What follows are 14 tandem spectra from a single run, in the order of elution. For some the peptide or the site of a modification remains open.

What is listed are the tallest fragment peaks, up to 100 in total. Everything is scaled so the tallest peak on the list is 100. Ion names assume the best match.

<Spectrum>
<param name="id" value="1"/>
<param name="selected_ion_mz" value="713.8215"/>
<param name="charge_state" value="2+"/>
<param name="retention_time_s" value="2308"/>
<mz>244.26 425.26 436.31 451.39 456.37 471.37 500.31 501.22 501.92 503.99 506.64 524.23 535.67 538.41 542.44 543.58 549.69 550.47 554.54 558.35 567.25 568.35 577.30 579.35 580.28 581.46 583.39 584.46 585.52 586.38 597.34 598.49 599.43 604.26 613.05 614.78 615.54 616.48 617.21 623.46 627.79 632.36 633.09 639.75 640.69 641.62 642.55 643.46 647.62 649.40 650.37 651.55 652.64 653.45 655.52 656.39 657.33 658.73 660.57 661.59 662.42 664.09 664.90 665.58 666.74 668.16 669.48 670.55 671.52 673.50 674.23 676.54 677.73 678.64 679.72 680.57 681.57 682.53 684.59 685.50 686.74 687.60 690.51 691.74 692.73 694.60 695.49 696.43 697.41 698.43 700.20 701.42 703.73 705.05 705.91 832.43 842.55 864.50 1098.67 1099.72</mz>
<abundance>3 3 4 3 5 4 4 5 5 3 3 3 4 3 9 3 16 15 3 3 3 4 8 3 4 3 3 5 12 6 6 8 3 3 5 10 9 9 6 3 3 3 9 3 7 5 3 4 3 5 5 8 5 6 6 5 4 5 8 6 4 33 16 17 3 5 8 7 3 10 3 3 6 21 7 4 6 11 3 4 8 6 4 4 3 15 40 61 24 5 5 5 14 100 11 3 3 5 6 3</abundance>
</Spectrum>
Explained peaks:
mz,ion
705.05,prec-H2O 2+
549.69,y9 2+
585.52,y10 2+
577.30,y5
832.43,b7-H2O
ID: EQAPHC[Propionamide]IC[Carbamidomethyl]ANGR
Probability: 0.60

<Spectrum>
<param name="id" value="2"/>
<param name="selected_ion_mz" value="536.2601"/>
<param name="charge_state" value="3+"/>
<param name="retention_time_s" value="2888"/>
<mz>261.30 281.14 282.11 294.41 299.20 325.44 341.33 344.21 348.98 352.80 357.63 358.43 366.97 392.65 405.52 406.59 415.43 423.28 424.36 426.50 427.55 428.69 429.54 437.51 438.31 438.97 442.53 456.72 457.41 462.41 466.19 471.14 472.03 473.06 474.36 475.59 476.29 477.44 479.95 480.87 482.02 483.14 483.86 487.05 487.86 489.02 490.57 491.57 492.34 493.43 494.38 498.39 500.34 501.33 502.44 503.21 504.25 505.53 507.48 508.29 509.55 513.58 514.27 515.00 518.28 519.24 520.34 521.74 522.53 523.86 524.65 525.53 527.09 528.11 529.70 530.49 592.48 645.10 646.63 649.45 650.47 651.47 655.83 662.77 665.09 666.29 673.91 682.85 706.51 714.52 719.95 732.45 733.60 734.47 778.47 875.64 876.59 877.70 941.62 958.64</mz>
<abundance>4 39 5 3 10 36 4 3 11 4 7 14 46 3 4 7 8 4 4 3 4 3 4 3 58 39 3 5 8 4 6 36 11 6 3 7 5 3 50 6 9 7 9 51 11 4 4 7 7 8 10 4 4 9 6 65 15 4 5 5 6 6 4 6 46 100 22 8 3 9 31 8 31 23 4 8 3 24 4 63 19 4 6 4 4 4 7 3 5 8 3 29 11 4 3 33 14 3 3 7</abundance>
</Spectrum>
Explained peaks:
mz,ion
649.45,y6
438.31,y8 2+
479.95,b8 2+
366.97,b6 2+
325.44,y6 2+
875.64,y8
732.45,b6
650.47,y6 isotope
876.59,y8 isotope
733.60,b6 isotope
482.02,y9 2+
415.43,b7 2+
958.64,b8
261.30,y3
424.36,y4
778.47,y7
ID: TRVC[Propionamide]NSPEPQYGGK
Probability: 0.65

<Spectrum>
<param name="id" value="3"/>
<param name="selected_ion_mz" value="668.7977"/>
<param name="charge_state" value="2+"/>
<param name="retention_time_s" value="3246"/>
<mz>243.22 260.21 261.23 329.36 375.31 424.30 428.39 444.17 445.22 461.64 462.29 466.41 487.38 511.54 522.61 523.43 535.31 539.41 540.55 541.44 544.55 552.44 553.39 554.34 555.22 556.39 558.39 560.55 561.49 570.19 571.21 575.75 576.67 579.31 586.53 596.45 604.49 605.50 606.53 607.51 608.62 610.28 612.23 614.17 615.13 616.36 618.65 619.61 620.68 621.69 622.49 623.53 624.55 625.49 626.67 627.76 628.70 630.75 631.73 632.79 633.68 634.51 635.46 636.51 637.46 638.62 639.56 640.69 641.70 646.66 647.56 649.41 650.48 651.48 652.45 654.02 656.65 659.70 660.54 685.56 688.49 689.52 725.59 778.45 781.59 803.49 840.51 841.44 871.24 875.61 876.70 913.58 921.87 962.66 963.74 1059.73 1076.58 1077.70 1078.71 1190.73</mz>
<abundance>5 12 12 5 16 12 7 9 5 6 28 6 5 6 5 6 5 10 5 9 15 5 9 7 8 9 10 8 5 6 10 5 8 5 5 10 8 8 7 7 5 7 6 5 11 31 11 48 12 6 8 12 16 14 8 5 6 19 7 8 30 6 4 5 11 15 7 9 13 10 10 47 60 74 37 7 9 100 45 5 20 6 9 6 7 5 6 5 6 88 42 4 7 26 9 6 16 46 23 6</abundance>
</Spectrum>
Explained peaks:
mz,ion
659.70,prec-H2O 2+
875.61,y8
619.61,y11 2+
649.41,y6
1077.70,y10
876.70,y8 isotope
462.29,b4
962.66,y9
1078.71,y10 isotope
688.49,b6
1076.58,b9
375.31,b3
424.30,y4
261.23,y3
260.21,b2
539.41,y10 2+
963.74,y9 isotope
541.44,b5-H2O
778.45,y7
1190.73,b11
689.52,b6 isotope
552.44,y5
913.58,b8
ID: VC[Carbamidomethyl]N[Deamidated]SPEPQYGGK
Probability: 0.99

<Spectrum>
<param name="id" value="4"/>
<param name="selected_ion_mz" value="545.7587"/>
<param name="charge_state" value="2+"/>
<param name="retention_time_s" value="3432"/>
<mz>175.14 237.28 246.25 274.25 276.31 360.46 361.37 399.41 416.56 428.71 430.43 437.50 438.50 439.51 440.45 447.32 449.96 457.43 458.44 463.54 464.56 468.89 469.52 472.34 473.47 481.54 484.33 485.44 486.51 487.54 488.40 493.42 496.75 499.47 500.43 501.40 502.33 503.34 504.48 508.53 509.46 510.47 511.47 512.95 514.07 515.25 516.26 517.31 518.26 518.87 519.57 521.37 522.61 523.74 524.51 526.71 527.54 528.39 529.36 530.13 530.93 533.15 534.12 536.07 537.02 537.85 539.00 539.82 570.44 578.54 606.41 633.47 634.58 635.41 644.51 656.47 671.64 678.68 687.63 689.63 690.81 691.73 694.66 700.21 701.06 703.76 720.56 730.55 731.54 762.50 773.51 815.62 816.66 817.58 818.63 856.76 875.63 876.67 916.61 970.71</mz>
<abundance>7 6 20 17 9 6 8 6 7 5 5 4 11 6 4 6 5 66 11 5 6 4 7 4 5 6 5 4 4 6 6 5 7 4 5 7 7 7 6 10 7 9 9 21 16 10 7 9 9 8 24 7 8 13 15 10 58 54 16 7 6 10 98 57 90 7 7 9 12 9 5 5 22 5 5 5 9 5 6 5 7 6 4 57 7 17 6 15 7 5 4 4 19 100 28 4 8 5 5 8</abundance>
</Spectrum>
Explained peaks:
mz,ion
817.58,y7
537.02,prec-H2O 2+
457.43,y4
818.63,y7 isotope
246.25,a2
274.25,b2
730.55,y6
570.44,y5
458.44,y4 isotope
361.37,b3
521.37,b4
360.46,y3
ID: C[Propionamide]VSC[Carbamidomethyl]LPGQR
Probability: 0.70

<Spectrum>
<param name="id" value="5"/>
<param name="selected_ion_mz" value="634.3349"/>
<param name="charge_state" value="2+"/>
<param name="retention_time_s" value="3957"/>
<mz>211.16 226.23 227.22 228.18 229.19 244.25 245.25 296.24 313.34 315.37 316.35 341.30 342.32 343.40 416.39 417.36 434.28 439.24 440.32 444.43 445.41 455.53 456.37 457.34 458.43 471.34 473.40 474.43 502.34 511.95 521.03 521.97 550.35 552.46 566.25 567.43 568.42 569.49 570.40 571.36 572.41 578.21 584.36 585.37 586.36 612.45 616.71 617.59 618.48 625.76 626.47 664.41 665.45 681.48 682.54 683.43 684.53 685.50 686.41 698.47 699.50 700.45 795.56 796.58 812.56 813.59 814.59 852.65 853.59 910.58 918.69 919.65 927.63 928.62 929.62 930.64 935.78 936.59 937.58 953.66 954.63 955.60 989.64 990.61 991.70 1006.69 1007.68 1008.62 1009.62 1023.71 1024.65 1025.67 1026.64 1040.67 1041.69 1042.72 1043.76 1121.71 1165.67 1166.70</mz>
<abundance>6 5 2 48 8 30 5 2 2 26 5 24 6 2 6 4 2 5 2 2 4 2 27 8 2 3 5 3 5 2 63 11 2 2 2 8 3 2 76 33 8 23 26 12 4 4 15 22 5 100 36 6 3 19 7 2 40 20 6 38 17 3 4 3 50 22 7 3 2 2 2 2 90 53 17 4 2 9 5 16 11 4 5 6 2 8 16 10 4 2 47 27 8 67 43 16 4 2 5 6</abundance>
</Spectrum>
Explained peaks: -
ID: none found

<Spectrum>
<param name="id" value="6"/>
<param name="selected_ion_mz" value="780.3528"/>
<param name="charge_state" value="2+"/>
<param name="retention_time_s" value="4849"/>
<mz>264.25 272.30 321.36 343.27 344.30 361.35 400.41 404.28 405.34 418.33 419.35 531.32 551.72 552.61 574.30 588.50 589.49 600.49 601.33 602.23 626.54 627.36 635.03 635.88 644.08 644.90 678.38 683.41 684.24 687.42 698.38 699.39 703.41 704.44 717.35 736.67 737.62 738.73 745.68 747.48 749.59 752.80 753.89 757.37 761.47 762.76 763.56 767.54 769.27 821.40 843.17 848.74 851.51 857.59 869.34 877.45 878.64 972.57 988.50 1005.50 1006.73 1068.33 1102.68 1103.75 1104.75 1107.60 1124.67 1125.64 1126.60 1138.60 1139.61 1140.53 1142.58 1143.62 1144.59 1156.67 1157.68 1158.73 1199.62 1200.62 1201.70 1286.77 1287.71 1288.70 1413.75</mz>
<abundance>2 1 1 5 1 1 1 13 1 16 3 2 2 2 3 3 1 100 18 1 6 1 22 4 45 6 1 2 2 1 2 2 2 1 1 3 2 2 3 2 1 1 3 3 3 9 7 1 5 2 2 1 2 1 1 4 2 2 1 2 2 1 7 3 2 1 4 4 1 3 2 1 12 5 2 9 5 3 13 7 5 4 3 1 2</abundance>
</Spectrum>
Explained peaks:
mz,ion
600.49,y10 2+
644.08,y11 2+
635.03,y11-H2O 2+
1199.62,y10
404.28,y3
1156.67,b10
1200.62,y10 isotope
1102.68,y9
1157.68,b10 isotope
343.27,b3-H2O
877.45,y7
1286.77,y11
1103.75,y9 isotope
1138.60,b10-H2O
1287.71,y11 isotope
574.30,y5
1005.50,y8
703.41,y6
878.64,y7 isotope
1413.75,b12
405.34,y3 isotope
ID: WSSPPQC[Propionamide]EGLPC[Carbamidomethyl]K
Probability: 0.65

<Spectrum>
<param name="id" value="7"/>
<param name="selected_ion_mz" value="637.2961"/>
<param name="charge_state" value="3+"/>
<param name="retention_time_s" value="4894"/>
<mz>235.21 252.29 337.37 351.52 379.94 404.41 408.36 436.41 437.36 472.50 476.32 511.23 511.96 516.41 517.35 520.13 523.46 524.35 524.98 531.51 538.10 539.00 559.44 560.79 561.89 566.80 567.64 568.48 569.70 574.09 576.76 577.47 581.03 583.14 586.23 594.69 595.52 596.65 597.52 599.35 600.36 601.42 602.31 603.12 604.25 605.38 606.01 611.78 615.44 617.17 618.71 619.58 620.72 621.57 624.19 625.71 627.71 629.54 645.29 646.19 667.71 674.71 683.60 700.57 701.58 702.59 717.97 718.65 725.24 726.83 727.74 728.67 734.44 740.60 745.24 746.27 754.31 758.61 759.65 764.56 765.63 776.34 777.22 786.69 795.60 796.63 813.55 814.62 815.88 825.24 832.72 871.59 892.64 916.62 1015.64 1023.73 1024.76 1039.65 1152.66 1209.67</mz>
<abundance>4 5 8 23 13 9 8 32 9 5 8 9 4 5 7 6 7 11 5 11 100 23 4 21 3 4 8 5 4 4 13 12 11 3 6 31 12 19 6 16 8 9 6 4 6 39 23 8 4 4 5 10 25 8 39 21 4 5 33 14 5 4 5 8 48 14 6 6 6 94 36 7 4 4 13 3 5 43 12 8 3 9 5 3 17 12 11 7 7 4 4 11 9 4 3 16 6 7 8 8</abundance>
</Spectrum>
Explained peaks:
mz,ion
701.58,y6
758.61,y7
624.19,y11 2+
605.38,b11 2+
436.41,y8 2+
351.52,y6 2+
596.65,b11-H2O 2+
702.59,y6 isotope
379.94,y7 2+
576.76,b10 2+
745.24,b14-H2O 2+
759.65,y7 isotope
871.59,y8
404.41,y3
1152.66,b10
476.32,b4
1209.67,b11
1039.65,b9
517.35,y4
717.97,y13 2+
683.60,y6-H2O
516.41,y9 2+
667.71,y12 2+
825.24,y15 2+
559.44,b5-H2O
740.60,y7-H2O
ID: SC[Propionamide]DVTSNTC[Carbamidomethyl]LGPSIQTR
Probability: 0.70

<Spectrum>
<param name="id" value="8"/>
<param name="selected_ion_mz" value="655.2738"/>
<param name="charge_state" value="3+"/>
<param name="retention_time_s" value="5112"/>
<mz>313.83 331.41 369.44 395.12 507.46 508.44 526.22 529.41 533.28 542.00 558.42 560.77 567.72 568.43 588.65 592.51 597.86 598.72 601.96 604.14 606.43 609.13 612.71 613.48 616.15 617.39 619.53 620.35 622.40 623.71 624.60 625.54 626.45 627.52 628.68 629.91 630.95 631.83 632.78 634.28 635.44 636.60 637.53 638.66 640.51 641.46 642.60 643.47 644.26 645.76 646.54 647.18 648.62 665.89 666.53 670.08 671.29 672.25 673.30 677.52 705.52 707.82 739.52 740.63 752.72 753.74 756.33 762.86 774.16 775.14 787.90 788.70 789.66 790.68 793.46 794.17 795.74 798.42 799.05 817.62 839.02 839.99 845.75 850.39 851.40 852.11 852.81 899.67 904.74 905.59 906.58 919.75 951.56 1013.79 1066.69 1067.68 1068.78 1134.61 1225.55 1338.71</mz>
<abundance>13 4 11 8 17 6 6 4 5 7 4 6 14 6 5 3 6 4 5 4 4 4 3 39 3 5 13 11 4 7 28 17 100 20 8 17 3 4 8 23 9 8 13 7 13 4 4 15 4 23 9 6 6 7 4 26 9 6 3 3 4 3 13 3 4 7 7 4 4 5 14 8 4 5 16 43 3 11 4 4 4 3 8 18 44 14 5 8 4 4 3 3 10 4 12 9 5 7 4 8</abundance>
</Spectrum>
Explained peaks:
mz,ion
626.45,y5
613.48,b10 2+
670.08,b11 2+
634.28,b5
627.52,y5 isotope
507.46,y8 2+
313.83,y5 2+
739.52,y6
798.42,b13 2+
369.44,y3
951.56,b8
635.44,b5 isotope
1338.71,b11
665.89,y11 2+
1225.55,b10
529.41,y4
774.16,y13 2+
740.63,y6 isotope
ID: C[Carbamidomethyl]E[Methyl]NTDPGYNC[Carbamidomethyl]LPC[Carbamidomethyl]PPR
Probability: 0.50
Other contenders: C[Carbamidomethyl]ENTD[Methyl]PGYNC[Carbamidomethyl]LPC[Carbamidomethyl]PPR [0.35]

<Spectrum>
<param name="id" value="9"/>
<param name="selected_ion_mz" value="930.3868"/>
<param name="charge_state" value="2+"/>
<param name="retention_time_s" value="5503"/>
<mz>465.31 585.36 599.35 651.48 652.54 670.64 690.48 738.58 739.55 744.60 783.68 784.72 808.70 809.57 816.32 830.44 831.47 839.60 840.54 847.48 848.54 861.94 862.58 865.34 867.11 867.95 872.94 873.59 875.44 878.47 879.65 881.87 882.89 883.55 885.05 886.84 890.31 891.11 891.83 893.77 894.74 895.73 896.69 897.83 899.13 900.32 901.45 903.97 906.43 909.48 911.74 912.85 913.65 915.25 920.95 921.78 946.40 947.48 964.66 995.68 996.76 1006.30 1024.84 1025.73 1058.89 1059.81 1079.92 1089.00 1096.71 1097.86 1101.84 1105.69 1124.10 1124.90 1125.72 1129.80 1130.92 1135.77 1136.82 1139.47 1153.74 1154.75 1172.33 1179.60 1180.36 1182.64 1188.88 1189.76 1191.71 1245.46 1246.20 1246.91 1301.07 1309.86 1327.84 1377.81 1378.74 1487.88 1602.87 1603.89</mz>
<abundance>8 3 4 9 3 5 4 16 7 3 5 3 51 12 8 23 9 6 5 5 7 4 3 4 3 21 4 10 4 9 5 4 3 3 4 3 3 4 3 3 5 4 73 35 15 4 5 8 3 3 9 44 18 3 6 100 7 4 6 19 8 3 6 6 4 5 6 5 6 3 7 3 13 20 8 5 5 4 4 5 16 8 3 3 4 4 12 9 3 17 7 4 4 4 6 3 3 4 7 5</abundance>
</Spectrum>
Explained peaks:
mz,ion
921.78,prec-H2O 2+
896.69,y8
897.83,y8 isotope
995.68,y9
738.58,y6
1153.74,y11
651.48,y5
878.47,y8-H2O
1154.75,y11 isotope
996.76,y9 isotope
465.31,y4
946.40,b8-H2O
1602.87,y14
739.55,y6 isotope
1096.71,y10
839.60,y7
1327.84,y12
1603.89,y14 isotope
847.48,b7-H2O
1135.77,y11-H2O
1487.88,y13
865.34,b7
652.54,y5 isotope
1097.86,y10 isotope
ID: QEDC[Carbamidomethyl]C[Propionamide]GTVGTSWGFNK
Probability: 0.90

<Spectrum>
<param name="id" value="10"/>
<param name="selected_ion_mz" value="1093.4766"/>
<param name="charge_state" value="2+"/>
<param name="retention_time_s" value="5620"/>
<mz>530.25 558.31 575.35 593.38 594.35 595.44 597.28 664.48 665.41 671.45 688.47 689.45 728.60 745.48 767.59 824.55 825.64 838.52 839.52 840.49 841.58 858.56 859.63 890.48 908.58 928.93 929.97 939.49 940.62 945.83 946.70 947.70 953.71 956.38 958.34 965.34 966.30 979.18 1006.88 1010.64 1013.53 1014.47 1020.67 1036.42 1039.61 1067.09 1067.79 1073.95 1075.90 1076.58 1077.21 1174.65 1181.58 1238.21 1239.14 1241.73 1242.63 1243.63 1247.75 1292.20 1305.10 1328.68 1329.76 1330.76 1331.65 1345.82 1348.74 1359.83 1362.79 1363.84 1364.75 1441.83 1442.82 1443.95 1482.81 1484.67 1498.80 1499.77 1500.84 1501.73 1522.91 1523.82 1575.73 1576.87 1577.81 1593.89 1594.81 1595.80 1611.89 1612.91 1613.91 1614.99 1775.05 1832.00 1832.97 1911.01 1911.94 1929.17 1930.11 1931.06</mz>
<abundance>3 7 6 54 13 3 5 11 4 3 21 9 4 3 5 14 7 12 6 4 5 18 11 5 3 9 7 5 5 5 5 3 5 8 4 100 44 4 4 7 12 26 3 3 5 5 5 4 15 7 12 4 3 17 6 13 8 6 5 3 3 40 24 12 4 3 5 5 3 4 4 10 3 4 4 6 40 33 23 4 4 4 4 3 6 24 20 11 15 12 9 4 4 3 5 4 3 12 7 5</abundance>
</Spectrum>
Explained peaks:
mz,ion
965.34,y17 2+
593.38,y5
1328.68,y11
1498.80,y13
1499.77,y13 isotope
1329.76,y11 isotope
1593.89,b14 or y14-H2O
688.47,b6
858.56,b8
1611.89,y14
824.55,y7
1241.73,y10
594.35,y5 isotope
1013.53,y18 2+
1612.91,y14 isotope
1929.17,y17
859.63,b8 isotope
664.48,y6
1441.83,y12
689.45,b6 isotope
1242.63,y10 isotope
825.64,y7 isotope
1930.11,y17 isotope
575.35,b5
939.49,y8
1247.75,b11
1775.05,y15
1523.82,b13 isotope
1575.73,b14-H2O
665.41,y6 isotope
1522.91,b13
745.48,b7
1442.82,y12 isotope
1832.00,y16
1362.79,b12
ID: C[Carbamidomethyl]PPGYIGLSC[Propionamide]QDC[Carbamidomethyl]APGYTR
Probability: 0.90

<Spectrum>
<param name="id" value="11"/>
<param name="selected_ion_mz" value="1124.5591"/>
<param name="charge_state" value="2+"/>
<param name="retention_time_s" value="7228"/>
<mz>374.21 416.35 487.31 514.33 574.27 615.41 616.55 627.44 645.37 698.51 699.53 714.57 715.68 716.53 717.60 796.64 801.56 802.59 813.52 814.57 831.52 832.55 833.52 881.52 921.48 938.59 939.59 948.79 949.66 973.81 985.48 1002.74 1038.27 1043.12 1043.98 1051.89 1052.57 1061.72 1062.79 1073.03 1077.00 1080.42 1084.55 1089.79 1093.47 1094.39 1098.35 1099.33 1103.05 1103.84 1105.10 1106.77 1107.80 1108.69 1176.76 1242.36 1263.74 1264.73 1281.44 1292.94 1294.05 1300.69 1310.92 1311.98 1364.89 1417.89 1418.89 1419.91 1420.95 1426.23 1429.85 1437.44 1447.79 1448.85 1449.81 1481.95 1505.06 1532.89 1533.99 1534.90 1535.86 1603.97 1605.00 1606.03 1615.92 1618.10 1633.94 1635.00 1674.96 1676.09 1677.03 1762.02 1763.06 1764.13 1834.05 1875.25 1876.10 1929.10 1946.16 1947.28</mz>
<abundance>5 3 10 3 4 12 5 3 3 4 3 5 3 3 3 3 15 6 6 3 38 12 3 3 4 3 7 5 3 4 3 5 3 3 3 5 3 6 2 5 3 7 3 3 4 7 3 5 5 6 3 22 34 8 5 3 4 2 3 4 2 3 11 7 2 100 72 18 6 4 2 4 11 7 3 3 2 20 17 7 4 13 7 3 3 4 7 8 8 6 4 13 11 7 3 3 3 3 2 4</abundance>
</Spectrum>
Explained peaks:
mz,ion
1417.89,y13
1418.89,y13 isotope
831.52,b8
1532.89,y14
1533.99,y14 isotope
801.56,y7
1603.97,y15
1762.02,y17
615.41,y5
832.55,b8 isotope
1763.06,y17 isotope
1447.79,b14
487.31,b4
1635.00,b16 isotope
1674.96,y16
1448.85,b14 isotope
1605.00,y15 isotope
1633.94,b16
1676.09,y16 isotope
1061.72,y9
813.52,b8-H2O
948.79,y8
374.21,b3
714.57,y6
616.55,y5 isotope
1176.76,y10
698.51,b7-H2O
1263.74,y11
416.35,y3
1300.69,b13
1615.92,b16-H2O
627.44,b6-H2O
715.68,y6 isotope
949.66,y8 isotope
645.37,b6
985.48,b10
1062.79,y9 isotope
1264.73,y11 isotope
1429.85,b14-H2O
ID: C[Propionamide]QALSAADPGSDLFSVQALQR
Probability: 0.60

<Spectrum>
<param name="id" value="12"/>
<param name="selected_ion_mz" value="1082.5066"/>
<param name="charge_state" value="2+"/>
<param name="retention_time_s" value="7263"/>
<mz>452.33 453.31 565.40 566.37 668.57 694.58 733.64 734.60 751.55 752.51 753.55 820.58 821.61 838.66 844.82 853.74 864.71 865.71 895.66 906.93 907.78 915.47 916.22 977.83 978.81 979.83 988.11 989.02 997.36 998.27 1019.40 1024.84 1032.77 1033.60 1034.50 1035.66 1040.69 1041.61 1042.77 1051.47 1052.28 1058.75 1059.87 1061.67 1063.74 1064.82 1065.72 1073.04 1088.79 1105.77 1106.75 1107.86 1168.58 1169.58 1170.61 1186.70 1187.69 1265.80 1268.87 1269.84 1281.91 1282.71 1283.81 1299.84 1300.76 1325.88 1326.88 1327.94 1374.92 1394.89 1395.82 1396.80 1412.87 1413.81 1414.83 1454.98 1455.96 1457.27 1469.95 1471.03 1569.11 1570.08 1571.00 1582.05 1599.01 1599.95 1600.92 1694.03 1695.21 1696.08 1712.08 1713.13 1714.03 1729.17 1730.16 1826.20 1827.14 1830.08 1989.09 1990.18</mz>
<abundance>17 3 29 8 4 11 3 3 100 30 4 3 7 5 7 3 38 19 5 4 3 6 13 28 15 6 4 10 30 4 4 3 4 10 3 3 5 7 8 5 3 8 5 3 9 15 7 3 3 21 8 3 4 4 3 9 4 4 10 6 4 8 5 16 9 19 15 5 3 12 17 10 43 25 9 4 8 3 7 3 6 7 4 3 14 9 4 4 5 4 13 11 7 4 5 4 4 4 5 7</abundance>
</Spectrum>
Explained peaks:
mz,ion
751.55,y6
864.71,y7
997.36,y16 2+
752.51,y6 isotope
565.40,y4
977.83,y8
865.71,y7 isotope
452.33,y3
1395.82,b12-H2O
978.81,y8 isotope
916.22,y15 2+
1712.08,y14-H2O
1713.13,y14-H2O isotope
694.58,y5
1455.96,y12
1058.75,b9
1282.71,b11-H2O
566.37,y4 isotope
821.61,b7-NH3
1041.61,b9-NH3
1570.08,y13
838.66,b7
1059.87,b9 isotope
1040.69,b9-H2O
895.66,b8
1730.16,y14
1169.58,b10-H2O
1571.00,y13 isotope
453.31,y3 isotope
733.64,y6-H2O
820.58,b7-H2O
1088.79,y9-H2O
ID: AVYTC[Carbamidomethyl]NEGYQ[Deamidated]LLGEINYR
Probability: 0.75
Other contenders: AVYTC[Carbamidomethyl]N[Deamidated]EGYQLLGEINYR [0.10]; AVYTC[Carbamidomethyl]NEGYQLLGEINYR selected as M+1 [0.05]

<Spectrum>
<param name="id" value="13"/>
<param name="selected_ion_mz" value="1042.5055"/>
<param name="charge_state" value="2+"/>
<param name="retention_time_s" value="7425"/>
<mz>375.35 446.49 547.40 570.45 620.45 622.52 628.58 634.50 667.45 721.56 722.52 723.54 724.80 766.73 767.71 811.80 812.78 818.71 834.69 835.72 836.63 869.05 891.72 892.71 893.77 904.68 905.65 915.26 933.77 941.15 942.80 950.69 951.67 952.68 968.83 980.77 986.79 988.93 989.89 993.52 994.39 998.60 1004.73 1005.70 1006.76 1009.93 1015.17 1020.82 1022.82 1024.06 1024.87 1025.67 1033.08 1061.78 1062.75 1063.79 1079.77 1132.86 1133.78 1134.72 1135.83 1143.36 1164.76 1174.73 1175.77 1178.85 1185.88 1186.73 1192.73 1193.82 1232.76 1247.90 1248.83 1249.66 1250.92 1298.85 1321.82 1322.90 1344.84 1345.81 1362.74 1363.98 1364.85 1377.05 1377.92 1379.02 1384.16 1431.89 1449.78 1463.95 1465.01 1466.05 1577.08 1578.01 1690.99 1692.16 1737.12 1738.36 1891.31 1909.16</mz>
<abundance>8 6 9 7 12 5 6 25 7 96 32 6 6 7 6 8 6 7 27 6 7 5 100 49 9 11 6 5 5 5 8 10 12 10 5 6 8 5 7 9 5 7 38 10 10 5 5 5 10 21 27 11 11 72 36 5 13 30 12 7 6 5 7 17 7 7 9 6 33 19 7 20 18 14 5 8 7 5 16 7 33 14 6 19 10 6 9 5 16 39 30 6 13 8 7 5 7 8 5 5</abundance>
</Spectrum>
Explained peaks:
mz,ion
891.72,y9
721.56,y7
1061.78,y11
892.71,y9 isotope
1463.95,y15
1004.73,y10
1062.75,y11 isotope
1192.73,b12
1362.74,b14
722.52,y7 isotope
1132.86,y12
1465.01,y15 isotope
834.69,y8
634.50,y6
1247.90,y13
1193.82,b12 isotope
1377.05,y14
1248.83,y13 isotope
1174.73,b12-H2O
1449.78,b15
1344.84,b14-H2O
1577.08,y16
1079.77,b11
620.45,b6
951.67,b9
1133.78,y12 isotope
1033.08,prec-H2O 2+
1005.70,y10 isotope
1377.92,y14 isotope
547.40,y5
1578.01,y16 isotope
375.35,y3
942.80,y18 2+
986.79,y10-H2O
1737.12,y17
1175.77,b12-H2O isotope
1164.76,a12
836.63,b8
1690.99,b18-H2O
446.49,y4
835.72,y8 isotope
1431.89,b15-H2O
869.05,y17 2+
1909.16,b20
1692.16,b18-H2O isotope
ID: AGAFC[Carbamidomethyl]LSEDAGLGISSTASLR selected as M+1
Probability: 0.90

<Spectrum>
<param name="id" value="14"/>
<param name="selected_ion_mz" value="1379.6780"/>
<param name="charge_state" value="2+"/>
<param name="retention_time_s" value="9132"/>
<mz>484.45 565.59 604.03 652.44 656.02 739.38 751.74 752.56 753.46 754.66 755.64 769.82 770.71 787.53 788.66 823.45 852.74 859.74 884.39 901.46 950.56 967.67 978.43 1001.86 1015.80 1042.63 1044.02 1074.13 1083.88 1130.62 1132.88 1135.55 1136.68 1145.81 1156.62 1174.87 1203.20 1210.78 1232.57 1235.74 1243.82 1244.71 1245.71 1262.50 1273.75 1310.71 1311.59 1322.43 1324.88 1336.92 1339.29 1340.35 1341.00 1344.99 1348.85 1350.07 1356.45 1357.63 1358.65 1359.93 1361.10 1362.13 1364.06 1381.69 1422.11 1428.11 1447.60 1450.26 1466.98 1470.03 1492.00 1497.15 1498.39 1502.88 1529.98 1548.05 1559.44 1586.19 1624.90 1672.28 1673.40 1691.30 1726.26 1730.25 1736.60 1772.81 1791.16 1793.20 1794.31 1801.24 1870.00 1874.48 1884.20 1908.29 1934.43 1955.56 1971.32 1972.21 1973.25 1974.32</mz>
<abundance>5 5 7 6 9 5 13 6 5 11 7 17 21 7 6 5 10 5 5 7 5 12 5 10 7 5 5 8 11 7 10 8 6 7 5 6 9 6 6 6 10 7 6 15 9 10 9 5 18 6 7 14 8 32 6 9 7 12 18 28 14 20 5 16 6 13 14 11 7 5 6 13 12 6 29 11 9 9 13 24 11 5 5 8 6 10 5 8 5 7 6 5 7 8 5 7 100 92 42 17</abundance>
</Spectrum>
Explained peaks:
mz,ion
1971.32,y17
1972.21,y17 isotope
1672.28,y14
769.82,b8-H2O
1497.15,b15-H2O
967.67,y8
1673.40,y14 isotope
1243.82,y10
852.74,y7
1015.80,b10
787.53,b8
1130.62,y9
1244.71,y10 isotope
652.44,y5
1791.16,b17
1470.03,y12
ID: GTETTLALPMASDLLLYDVTENSM[Oxidation]R selected as M+1
Probability: 0.99

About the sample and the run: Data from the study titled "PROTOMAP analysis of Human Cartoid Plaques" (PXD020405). Sample species: Homo sapiens. Enzyme: trypsin. Method used for fragmentation: CID. Fragment tolerance: 0.5 m/z.